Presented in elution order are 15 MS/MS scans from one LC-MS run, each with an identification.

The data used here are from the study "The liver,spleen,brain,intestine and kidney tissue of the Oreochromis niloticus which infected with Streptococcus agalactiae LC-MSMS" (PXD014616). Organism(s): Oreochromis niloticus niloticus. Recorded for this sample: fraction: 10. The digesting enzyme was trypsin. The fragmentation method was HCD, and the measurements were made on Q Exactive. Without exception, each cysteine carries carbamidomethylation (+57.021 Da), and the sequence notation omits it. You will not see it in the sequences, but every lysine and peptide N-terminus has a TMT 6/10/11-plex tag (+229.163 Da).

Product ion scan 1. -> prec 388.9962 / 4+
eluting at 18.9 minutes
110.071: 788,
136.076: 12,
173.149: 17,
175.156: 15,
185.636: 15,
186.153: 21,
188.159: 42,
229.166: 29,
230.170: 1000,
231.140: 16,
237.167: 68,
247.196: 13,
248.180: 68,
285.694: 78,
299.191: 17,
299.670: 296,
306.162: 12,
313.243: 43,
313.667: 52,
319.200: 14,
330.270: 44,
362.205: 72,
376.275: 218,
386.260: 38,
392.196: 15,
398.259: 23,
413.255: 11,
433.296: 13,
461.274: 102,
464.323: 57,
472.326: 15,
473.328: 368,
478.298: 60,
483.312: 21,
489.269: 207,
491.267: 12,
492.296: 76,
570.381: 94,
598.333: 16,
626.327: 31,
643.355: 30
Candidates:
1. CVHKPPK [almost certain, 99%]
Precursor mass error: +1.9 ppm
Labelled peaks: 376.275 is y1+, 473.328 is y2+, 237.167 is y2++, 570.381 is y3+, 285.694 is y3++, 464.323 is y4++, 489.269 is b2+, 626.327 is b3+, 313.667 is b3++, 492.296 is b4++, 362.205 is a1+, 461.274 is a2+, 598.333 is a3+, 110.071 is H immonium, 230.170 is tag ion

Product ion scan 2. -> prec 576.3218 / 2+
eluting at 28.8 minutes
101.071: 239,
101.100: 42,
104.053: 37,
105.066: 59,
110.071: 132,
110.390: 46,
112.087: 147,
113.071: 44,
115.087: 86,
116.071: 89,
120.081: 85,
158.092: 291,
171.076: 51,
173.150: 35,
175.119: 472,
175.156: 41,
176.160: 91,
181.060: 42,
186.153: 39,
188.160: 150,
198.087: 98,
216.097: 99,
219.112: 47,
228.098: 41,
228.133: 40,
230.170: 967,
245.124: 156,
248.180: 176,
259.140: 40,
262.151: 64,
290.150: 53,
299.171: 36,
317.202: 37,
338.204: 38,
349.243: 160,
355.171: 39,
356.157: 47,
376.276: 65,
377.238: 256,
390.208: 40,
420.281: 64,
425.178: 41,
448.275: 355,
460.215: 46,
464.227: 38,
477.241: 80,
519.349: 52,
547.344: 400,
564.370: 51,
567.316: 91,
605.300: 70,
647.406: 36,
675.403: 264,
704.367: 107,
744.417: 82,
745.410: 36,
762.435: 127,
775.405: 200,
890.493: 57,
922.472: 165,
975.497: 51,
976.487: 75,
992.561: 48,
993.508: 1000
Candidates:
1. FAVQSQSR [almost certain, 99%]
Precursor mass error: -0.6 ppm
Labelled peaks: 175.119 is y1+, 262.151 is y2+, 390.208 is y3+, 477.241 is y4+, 605.300 is y5+, 704.367 is y6+, 775.405 is y7+, 377.238 is b1+, 448.275 is b2+, 547.344 is b3+, 675.403 is b4+, 762.435 is b5+, 890.493 is b6+, 158.092 is y1-NH3+, 245.124 is y2-NH3+, 460.215 is y4-NH3+, 744.417 is b5-H2O+, 745.410 is b5-NH3+, 349.243 is a1+, 420.281 is a2+, 519.349 is a3+, 647.406 is a4+, 567.316 is precursor-H2O++, 198.087 is internal-QS-H2O, 216.097 is internal-QS, 228.133 is internal-VQ, 299.171 is internal-AVQ, 101.071 is Q immonium, 112.087 is R-NH3 immonium, 120.081 is F immonium, 230.170 is tag ion

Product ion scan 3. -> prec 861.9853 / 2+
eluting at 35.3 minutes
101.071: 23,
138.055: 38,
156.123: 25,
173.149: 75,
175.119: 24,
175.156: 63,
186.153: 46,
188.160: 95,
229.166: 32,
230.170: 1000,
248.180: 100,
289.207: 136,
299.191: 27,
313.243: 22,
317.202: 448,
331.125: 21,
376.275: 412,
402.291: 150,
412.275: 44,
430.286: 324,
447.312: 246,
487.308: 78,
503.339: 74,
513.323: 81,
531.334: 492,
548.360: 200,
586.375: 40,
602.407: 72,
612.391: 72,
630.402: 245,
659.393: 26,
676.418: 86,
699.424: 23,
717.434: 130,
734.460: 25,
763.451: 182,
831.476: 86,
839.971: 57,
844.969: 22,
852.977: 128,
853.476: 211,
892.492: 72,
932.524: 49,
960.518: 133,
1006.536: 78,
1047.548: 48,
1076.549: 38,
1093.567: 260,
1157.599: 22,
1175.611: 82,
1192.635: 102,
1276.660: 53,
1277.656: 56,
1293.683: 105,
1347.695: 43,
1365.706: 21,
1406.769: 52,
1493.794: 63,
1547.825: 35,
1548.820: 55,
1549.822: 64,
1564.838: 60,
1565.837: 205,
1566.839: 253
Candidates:
1. SLTVSNESQTAK [almost certain, 99%]
Precursor mass error: -0.3 ppm
Labelled peaks: 376.275 is y1+, 447.312 is y2+, 548.360 is y3+, 676.418 is y4+, 763.451 is y5+, 892.492 is y6+, 1006.536 is y7+, 1093.567 is y8+, 1192.635 is y9+, 1293.683 is y10+, 1406.769 is y11+, 317.202 is b1+, 430.286 is b2+, 531.334 is b3+, 630.402 is b4+, 717.434 is b5+, 831.476 is b6+, 960.518 is b7+, 1047.548 is b8+, 1175.611 is b9+, 1276.660 is b10+, 1347.695 is b11+, 659.393 is y4-NH3+, 1076.549 is y8-NH3+, 412.275 is b2-H2O+, 513.323 is b3-H2O+, 612.391 is b4-H2O+, 699.424 is b5-H2O+, 1157.599 is b9-H2O+, 289.207 is a1+, 402.291 is a2+, 503.339 is a3+, 602.407 is a4+, 932.524 is a7+, 852.977 is precursor-H2O++, 853.476 is precursor-NH3++, 331.125 is internal-SNE, 101.071 is Q immonium, 230.170 is tag ion, 1277.656 is b10+ isotope

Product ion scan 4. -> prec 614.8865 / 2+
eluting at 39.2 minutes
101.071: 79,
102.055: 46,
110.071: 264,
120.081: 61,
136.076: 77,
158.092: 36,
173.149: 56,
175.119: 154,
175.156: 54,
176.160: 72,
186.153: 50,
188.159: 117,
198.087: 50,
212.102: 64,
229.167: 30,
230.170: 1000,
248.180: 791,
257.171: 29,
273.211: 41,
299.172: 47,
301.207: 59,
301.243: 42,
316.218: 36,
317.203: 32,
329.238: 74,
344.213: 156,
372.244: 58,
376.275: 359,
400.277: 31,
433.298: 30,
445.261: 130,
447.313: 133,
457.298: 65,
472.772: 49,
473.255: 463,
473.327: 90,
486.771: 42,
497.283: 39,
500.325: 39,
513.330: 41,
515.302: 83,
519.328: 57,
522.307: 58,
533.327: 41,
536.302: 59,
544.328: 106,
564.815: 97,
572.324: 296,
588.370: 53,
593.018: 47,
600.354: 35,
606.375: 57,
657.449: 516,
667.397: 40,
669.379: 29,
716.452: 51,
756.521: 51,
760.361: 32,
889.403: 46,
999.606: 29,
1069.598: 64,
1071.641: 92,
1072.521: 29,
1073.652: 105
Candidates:
1. NEVPLAK [almost certain, 99%]
Precursor mass error: -0.7 ppm
Labelled peaks: 376.275 is y1+, 447.313 is y2+, 657.449 is y4+, 756.521 is y5+, 344.213 is b1+, 473.255 is b2+, 572.324 is b3+, 669.379 is b4+, 316.218 is a1+, 445.261 is a2+, 544.328 is a3+, 606.375 is precursor-NH3++, 102.055 is E immonium, 230.170 is tag ion

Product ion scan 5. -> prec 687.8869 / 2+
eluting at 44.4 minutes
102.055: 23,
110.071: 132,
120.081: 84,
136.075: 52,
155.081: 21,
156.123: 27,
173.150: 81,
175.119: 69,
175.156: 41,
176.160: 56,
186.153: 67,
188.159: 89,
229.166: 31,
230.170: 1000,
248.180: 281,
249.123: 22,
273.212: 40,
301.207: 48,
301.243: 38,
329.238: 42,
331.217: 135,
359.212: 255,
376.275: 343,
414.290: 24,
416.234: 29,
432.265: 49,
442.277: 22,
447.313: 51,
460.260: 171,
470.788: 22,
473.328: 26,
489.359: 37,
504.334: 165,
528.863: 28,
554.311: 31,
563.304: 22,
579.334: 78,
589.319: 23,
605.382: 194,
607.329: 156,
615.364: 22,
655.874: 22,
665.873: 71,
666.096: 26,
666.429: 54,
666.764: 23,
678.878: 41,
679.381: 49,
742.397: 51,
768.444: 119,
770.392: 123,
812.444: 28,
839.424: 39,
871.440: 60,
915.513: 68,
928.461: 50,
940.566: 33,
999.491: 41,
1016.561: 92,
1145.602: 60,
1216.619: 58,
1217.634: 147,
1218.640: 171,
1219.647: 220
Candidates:
1. ETFYTGAK [almost certain, 99%]
Precursor mass error: -0.3 ppm
Labelled peaks: 376.275 is y1+, 447.313 is y2+, 504.334 is y3+, 605.382 is y4+, 768.444 is y5+, 915.513 is y6+, 1016.561 is y7+, 359.212 is b1+, 460.260 is b2+, 607.329 is b3+, 770.392 is b4+, 871.440 is b5+, 928.461 is b6+, 999.491 is b7+, 589.319 is b3-H2O+, 331.217 is a1+, 432.265 is a2+, 579.334 is a3+, 742.397 is a4+, 678.878 is precursor-H2O++, 249.123 is internal-TF, 102.055 is E immonium, 120.081 is F immonium, 136.075 is Y immonium, 230.170 is tag ion, 679.381 is precursor-H2O++ isotope

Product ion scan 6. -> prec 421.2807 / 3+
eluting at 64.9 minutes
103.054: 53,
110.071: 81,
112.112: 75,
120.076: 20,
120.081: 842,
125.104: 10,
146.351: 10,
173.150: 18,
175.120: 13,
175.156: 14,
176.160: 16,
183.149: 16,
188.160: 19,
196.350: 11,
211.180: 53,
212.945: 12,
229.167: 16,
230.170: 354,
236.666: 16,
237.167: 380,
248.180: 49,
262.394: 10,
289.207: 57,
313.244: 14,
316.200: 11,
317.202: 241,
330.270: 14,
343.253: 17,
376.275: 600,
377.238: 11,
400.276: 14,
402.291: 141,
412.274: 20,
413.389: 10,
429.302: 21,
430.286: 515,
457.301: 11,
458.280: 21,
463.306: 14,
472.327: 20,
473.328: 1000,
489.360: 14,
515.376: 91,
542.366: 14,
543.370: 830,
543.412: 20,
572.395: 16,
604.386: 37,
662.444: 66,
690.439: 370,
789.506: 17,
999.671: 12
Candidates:
1. SILFVPK [almost certain, 99%]
Precursor mass error: -0.7 ppm
Labelled peaks: 376.275 is y1+, 473.328 is y2+, 237.167 is y2++, 572.395 is y3+, 317.202 is b1+, 430.286 is b2+, 543.370 is b3+, 690.439 is b4+, 789.506 is b5+, 412.274 is b2-H2O+, 289.207 is a1+, 402.291 is a2+, 515.376 is a3+, 662.444 is a4+, 120.081 is F immonium, 230.170 is tag ion

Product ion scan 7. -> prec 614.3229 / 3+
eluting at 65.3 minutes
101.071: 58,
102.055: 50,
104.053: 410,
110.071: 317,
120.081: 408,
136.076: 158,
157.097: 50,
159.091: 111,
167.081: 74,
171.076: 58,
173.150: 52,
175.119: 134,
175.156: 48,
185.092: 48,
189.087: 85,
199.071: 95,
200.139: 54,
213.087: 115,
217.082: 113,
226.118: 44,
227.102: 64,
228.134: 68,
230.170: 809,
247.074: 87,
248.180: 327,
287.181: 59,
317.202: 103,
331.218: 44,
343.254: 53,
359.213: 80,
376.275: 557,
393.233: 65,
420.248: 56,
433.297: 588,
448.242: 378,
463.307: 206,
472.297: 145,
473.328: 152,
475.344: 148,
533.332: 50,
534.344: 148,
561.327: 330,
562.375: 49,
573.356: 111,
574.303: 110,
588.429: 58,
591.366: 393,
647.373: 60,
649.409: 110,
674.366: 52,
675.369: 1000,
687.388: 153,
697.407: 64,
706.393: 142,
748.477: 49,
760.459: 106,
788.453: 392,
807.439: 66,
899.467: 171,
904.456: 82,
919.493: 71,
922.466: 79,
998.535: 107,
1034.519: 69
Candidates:
1. SMINLMDTDGTGK [almost certain, 99%]
Precursor mass error: -0.4 ppm
Labelled peaks: 376.275 is y1+, 433.297 is y2+, 534.344 is y3+, 591.366 is y4+, 706.393 is y5+, 807.439 is y6+, 922.466 is y7+, 317.202 is b1+, 448.242 is b2+, 561.327 is b3+, 675.369 is b4+, 788.453 is b5+, 919.493 is b6+, 1034.519 is b7+, 573.356 is y4-H2O+, 287.181 is y4-H2O++, 904.456 is y7-H2O+, 420.248 is a2+, 533.332 is a3+, 647.373 is a4+, 760.459 is a5+, 189.087 is internal-DT-CO, 199.071 is internal-DT-H2O, 200.139 is internal-IN-CO, 217.082 is internal-DT, 228.134 is internal-IN, 247.074 is internal-MD, 104.053 is M immonium, 230.170 is tag ion

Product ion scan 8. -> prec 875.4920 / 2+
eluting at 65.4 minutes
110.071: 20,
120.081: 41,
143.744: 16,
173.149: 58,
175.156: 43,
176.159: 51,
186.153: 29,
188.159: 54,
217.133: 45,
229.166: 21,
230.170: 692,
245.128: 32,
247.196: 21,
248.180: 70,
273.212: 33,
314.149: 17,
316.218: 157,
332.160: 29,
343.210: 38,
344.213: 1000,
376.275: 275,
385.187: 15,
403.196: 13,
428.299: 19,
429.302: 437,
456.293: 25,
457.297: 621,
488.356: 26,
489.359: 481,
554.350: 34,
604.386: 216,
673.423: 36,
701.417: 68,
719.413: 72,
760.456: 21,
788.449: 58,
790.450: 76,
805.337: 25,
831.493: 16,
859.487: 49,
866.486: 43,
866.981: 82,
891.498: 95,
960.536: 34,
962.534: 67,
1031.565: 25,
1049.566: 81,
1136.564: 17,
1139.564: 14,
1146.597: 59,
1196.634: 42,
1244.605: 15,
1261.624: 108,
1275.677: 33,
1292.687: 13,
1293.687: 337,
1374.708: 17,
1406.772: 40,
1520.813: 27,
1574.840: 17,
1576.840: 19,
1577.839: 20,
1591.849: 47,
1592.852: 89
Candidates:
1. NLPFSATADDLK [almost certain, 99%]
Precursor mass error: -1.1 ppm
Labelled peaks: 376.275 is y1+, 489.359 is y2+, 604.386 is y3+, 719.413 is y4+, 790.450 is y5+, 891.498 is y6+, 962.534 is y7+, 1049.566 is y8+, 1196.634 is y9+, 1293.687 is y10+, 1406.772 is y11+, 344.213 is b1+, 457.297 is b2+, 554.350 is b3+, 701.417 is b4+, 788.449 is b5+, 859.487 is b6+, 960.536 is b7+, 1031.565 is b8+, 1146.597 is b9+, 1261.624 is b10+, 1374.708 is b11+, 1275.677 is y10-H2O+, 1244.605 is b10-NH3+, 316.218 is a1+, 429.302 is a2+, 673.423 is a4+, 760.456 is a5+, 831.493 is a6+, 866.486 is precursor-H2O++, 866.981 is precursor-NH3++, 217.133 is internal-PF-CO, 245.128 is internal-PF, 314.149 is internal-PFS-H2O, 332.160 is internal-PFS, 403.196 is internal-PFSA, 120.081 is F immonium, 230.170 is tag ion

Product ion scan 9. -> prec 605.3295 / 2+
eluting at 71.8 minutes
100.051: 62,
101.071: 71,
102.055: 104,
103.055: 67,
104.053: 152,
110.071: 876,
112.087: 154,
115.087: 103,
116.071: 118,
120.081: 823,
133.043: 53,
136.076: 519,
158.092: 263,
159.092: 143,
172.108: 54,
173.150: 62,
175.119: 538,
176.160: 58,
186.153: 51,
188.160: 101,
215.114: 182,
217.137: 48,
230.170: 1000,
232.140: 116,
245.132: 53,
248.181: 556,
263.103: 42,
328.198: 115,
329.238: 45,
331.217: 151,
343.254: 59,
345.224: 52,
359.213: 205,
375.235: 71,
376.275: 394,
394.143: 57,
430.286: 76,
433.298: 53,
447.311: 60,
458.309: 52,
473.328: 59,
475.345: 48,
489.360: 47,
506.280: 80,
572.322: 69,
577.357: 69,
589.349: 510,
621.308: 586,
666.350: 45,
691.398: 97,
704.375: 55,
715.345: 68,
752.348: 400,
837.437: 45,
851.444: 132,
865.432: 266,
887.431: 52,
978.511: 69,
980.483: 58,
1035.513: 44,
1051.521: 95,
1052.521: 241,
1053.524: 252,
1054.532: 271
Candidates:
1. EFDMLLGR [almost certain, 99%]
Precursor mass error: +1.5 ppm
Labelled peaks: 175.119 is y1+, 232.140 is y2+, 345.224 is y3+, 458.309 is y4+, 589.349 is y5+, 704.375 is y6+, 851.444 is y7+, 359.213 is b1+, 506.280 is b2+, 621.308 is b3+, 752.348 is b4+, 865.432 is b5+, 978.511 is b6+, 158.092 is y1-NH3+, 215.114 is y2-NH3+, 328.198 is y3-NH3+, 572.322 is y5-NH3+, 331.217 is a1+, 837.437 is a5+, 217.137 is internal-ML-CO, 245.132 is internal-ML, 263.103 is internal-FD, 394.143 is internal-FDM, 102.055 is E immonium, 104.053 is M immonium, 112.087 is R-NH3 immonium, 120.081 is F immonium, 230.170 is tag ion

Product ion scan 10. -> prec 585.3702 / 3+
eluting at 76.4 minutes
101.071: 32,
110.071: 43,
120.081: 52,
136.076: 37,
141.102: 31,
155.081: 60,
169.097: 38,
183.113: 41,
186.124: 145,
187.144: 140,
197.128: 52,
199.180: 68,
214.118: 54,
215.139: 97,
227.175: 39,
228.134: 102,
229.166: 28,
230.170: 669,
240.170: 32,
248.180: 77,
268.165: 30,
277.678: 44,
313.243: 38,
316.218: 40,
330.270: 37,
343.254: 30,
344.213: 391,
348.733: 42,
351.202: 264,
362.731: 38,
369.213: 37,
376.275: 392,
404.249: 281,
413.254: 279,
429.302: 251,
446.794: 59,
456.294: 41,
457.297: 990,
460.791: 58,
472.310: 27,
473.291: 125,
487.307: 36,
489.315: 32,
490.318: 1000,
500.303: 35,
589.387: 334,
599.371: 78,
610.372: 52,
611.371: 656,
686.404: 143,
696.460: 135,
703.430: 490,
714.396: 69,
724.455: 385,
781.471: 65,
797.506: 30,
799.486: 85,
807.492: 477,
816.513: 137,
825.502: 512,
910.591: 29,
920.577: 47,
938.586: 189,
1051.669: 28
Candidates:
1. NIPGITLLNVNK [almost certain, 99%]
Precursor mass error: +1.2 ppm
Labelled peaks: 376.275 is y1+, 490.318 is y2+, 589.387 is y3+, 703.430 is y4+, 816.513 is y5+, 344.213 is b1+, 457.297 is b2+, 611.371 is b4+, 724.455 is b5+, 825.502 is b6+, 938.586 is b7+, 1051.669 is b8+, 472.310 is y2-H2O+, 473.291 is y2-NH3+, 686.404 is y4-NH3+, 799.486 is y5-NH3+, 807.492 is b6-H2O+, 920.577 is b7-H2O+, 316.218 is a1+, 429.302 is a2+, 696.460 is a5+, 797.506 is a6+, 910.591 is a7+, 155.081 is internal-PG, 186.124 is internal-NV-CO, 187.144 is internal-IT-CO, 197.128 is internal-IT-H2O, 199.180 is internal-LL-CO, 214.118 is internal-NV, 215.139 is internal-IT, 227.175 is internal-LL, 228.134 is internal-LN, 268.165 is internal-IPG, 369.213 is internal-PGIT, 230.170 is tag ion

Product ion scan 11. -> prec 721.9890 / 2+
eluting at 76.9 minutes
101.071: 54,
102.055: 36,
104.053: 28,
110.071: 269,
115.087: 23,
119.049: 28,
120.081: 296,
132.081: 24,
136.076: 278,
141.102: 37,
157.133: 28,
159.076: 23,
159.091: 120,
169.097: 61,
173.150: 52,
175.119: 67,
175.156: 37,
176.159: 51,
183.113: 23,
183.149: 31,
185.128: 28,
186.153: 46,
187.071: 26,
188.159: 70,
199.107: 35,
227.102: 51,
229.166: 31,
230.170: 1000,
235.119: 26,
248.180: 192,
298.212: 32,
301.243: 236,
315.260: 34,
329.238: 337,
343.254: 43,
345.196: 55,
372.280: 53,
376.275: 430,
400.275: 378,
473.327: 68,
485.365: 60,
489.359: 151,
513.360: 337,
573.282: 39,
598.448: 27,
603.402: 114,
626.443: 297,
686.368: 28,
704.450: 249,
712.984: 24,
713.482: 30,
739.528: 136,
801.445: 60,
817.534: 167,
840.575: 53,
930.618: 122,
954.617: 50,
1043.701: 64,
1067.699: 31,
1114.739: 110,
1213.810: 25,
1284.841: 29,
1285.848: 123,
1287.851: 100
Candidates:
1. VALLITNIK [almost certain, 99%]
Precursor mass error: -0.2 ppm
Labelled peaks: 376.275 is y1+, 489.359 is y2+, 603.402 is y3+, 704.450 is y4+, 817.534 is y5+, 930.618 is y6+, 1043.701 is y7+, 1114.739 is y8+, 329.238 is b1+, 400.275 is b2+, 513.360 is b3+, 626.443 is b4+, 739.528 is b5+, 840.575 is b6+, 954.617 is b7+, 1067.699 is b8+, 301.243 is a1+, 372.280 is a2+, 485.365 is a3+, 598.448 is a4+, 712.984 is precursor-H2O++, 713.482 is precursor-NH3++, 157.133 is internal-AL-CO, 185.128 is internal-AL, 298.212 is internal-ALL, 230.170 is tag ion

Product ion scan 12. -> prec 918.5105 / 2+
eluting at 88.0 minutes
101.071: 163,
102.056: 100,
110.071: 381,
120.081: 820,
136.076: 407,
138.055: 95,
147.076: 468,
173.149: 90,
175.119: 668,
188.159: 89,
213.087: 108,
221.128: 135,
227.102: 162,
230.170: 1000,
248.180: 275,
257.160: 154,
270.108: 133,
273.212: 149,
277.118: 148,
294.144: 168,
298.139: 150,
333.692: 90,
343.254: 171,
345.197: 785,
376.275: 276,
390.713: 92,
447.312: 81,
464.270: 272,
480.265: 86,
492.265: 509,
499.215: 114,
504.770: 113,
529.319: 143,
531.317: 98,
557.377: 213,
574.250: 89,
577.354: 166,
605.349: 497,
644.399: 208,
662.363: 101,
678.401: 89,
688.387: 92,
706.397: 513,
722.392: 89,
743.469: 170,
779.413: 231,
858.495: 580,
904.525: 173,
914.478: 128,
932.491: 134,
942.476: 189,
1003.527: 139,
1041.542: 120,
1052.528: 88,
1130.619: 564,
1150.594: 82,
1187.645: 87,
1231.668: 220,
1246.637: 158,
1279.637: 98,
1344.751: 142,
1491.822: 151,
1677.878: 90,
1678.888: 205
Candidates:
1. DFLTPEAFEIGIVR [almost certain, 99%]
Precursor mass error: +1.8 ppm
Labelled peaks: 175.119 is y1+, 557.377 is y5+, 904.525 is y8+, 1130.619 is y10+, 1231.668 is y11+, 1344.751 is y12+, 1491.822 is y13+, 345.197 is b1+, 492.265 is b2+, 605.349 is b3+, 706.397 is b4+, 932.491 is b6+, 1003.527 is b7+, 1150.594 is b8+, 1279.637 is b9+, 257.160 is y2-NH3+, 688.387 is b4-H2O+, 914.478 is b6-H2O+, 464.270 is a2+, 577.354 is a3+, 678.401 is a4+, 227.102 is internal-PE, 277.118 is internal-FE, 298.139 is internal-PEA, 574.250 is internal-PEAFE, 102.056 is E immonium, 120.081 is F immonium, 230.170 is tag ion

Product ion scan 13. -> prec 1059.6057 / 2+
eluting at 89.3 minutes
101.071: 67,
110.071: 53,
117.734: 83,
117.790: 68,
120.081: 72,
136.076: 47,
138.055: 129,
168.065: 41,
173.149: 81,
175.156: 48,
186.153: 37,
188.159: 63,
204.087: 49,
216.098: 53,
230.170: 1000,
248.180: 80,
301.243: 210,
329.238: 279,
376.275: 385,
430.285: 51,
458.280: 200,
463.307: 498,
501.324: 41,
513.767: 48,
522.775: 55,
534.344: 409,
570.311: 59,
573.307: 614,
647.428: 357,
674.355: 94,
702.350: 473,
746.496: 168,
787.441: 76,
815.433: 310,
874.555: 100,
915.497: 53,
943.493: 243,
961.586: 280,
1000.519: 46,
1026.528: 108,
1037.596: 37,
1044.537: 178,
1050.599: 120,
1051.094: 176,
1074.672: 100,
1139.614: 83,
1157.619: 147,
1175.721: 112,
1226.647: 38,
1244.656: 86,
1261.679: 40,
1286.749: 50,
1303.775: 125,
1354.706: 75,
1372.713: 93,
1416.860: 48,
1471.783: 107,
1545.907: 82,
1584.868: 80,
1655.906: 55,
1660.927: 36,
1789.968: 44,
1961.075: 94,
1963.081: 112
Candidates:
1. VEDEIQTLSQVLASK [almost certain, 99%]
Precursor mass error: -0.8 ppm
Labelled peaks: 376.275 is y1+, 463.307 is y2+, 534.344 is y3+, 647.428 is y4+, 746.496 is y5+, 874.555 is y6+, 961.586 is y7+, 1074.672 is y8+, 1175.721 is y9+, 1303.775 is y10+, 1416.860 is y11+, 1545.907 is y12+, 1660.927 is y13+, 1789.968 is y14+, 329.238 is b1+, 458.280 is b2+, 573.307 is b3+, 702.350 is b4+, 815.433 is b5+, 943.493 is b6+, 1044.537 is b7+, 1157.619 is b8+, 1244.656 is b9+, 1372.713 is b10+, 1471.783 is b11+, 1584.868 is b12+, 1655.906 is b13+, 1286.749 is y10-NH3+, 1026.528 is b7-H2O+, 1139.614 is b8-H2O+, 1226.647 is b9-H2O+, 1354.706 is b10-H2O+, 301.243 is a1+, 430.285 is a2+, 674.355 is a4+, 787.441 is a5+, 915.497 is a6+, 1050.599 is precursor-H2O++, 1051.094 is precursor-NH3++, 216.098 is internal-SQ, 101.071 is Q immonium, 230.170 is tag ion

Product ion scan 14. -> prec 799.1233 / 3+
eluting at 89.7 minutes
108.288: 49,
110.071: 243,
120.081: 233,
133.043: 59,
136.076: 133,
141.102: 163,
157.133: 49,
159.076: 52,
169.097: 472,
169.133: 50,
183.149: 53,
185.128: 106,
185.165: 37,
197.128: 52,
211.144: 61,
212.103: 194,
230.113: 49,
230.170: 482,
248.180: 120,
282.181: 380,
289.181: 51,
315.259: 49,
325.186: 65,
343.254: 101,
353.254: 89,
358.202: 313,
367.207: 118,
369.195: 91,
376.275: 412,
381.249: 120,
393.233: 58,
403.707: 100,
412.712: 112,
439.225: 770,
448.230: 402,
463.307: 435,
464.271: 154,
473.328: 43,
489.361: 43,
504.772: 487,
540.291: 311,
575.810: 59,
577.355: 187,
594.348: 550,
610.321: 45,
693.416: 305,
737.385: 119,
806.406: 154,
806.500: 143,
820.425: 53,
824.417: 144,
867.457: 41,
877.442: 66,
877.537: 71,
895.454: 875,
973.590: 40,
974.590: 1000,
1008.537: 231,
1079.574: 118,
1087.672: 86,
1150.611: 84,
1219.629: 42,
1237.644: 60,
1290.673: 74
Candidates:
1. YAICSALAASAIPALVMSK [almost certain, 99%]
Precursor mass error: +2.5 ppm
Labelled peaks: 376.275 is y1+, 463.307 is y2+, 594.348 is y3+, 693.416 is y4+, 806.500 is y5+, 877.537 is y6+, 974.590 is y7+, 1087.672 is y8+, 393.233 is b1+, 464.271 is b2+, 577.355 is b3+, 737.385 is b4+, 824.417 is b5+, 895.454 is b6+, 1008.537 is b7+, 1079.574 is b8+, 1150.611 is b9+, 1237.644 is b10+, 806.406 is b5-H2O+, 877.442 is b6-H2O+, 1219.629 is b10-H2O+, 1290.673 is b11-H2O+, 867.457 is a6+, 141.102 is internal-PA-CO, 157.133 is internal-AI-CO, 159.076 is internal-SA, 169.097 is internal-PA, 183.149 is internal-IP-CO, 185.128 is internal-AI, 211.144 is internal-IP, 212.103 is internal-AAS-H2O, 230.113 is internal-AAS, 282.181 is internal-AIP, 381.249 is internal-PALV, 133.043 is C(cam) immonium, 136.076 is Y immonium, 230.170 is tag ion

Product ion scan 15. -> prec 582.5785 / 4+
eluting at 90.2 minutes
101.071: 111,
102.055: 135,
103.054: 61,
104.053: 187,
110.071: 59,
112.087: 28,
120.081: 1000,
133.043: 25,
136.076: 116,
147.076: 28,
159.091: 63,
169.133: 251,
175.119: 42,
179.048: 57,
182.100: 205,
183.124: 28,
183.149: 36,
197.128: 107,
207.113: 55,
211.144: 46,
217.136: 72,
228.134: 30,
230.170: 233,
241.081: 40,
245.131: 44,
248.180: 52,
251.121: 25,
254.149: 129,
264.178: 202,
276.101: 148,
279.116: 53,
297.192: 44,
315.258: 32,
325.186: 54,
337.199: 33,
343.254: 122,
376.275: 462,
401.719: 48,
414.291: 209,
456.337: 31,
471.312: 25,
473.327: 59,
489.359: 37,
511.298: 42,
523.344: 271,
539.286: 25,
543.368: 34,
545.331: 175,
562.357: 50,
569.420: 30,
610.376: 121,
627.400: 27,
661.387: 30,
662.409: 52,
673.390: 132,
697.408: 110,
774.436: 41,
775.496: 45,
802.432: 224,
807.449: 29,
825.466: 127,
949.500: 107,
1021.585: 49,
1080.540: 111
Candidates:
1. LAMQEFMILPVGASSFK [almost certain, 99%]
Precursor mass error: +0.6 ppm
Labelled peaks: 376.275 is y1+, 523.344 is y2+, 610.376 is y3+, 697.408 is y4+, 825.466 is y6+, 1021.585 is y8+, 511.298 is y8++, 343.254 is b1+, 414.291 is b2+, 545.331 is b3+, 673.390 is b4+, 802.432 is b5+, 949.500 is b6+, 1080.540 is b7+, 807.449 is y6-H2O+, 315.258 is a1+, 774.436 is a5+, 169.133 is internal-PV-CO, 183.149 is internal-LP-CO, 197.128 is internal-PV, 211.144 is internal-LP, 217.136 is internal-MI-CO, 228.134 is internal-VGA, 245.131 is internal-MI, 251.121 is internal-FM-CO, 254.149 is internal-PVG, 279.116 is internal-FM, 325.186 is internal-PVGA, 101.071 is Q immonium, 102.055 is E immonium, 104.053 is M immonium, 120.081 is F immonium, 230.170 is tag ion